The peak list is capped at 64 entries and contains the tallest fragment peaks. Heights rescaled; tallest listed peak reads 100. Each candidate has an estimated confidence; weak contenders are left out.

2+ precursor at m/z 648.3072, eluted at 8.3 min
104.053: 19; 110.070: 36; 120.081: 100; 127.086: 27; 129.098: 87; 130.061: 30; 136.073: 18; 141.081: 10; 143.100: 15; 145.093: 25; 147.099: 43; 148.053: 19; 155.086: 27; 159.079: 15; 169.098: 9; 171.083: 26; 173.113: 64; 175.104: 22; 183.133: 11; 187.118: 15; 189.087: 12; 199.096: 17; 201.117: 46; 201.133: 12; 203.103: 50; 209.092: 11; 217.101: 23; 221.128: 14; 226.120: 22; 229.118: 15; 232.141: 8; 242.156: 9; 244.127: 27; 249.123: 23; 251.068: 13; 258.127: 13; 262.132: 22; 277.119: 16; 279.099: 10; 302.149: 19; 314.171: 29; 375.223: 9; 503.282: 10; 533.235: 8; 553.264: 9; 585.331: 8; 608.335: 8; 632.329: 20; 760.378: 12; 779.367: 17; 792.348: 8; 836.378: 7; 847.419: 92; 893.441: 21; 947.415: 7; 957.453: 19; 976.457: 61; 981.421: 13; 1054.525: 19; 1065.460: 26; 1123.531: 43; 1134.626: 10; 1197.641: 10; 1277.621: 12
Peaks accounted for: y3+ +LDK at 375.22 | y4+ +Q at 503.28 | y5+ +E at 632.33 | y6+ +Q at 760.38 | y7+ +S at 847.42 | y8+ +E at 976.46 | y9+ +F at 1123.53 | y2-H2O+ at 244.13 | y9-H2O++ at 553.26 | b3-H2O+ at 302.15 | imm. F at 120.08
Best match: ATFESQEQLDK [very high]
Molecular formula: C55H86N14O22
Precursor error: -3.3 ppm
Bonds covered: 7 of 10
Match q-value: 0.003
Residues whose order the peaks leave open: A1-T2, L9-K11

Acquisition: The protein sample was treated with trypsin for digestion.